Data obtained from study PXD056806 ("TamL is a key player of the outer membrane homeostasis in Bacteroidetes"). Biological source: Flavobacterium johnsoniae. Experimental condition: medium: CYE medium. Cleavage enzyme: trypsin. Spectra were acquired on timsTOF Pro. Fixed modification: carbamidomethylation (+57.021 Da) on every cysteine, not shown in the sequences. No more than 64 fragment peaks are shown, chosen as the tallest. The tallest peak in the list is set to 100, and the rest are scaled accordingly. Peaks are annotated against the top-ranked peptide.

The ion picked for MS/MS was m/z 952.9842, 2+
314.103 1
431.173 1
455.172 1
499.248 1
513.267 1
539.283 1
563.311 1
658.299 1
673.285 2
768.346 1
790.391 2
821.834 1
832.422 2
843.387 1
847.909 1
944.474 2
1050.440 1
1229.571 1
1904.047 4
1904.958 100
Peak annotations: 563.31 y(5), 658.30 b(6), 1229.57 b(12), 768.35 b(7)-H2O, 944.47 parent-NH3²⁺, 1904.96 parent
Possible sequences: {"VLDSENQSEGGILSSNKK": "about even, 60%", "other": "about even, 40%"}
Measured neutral mass: 1903.954 Da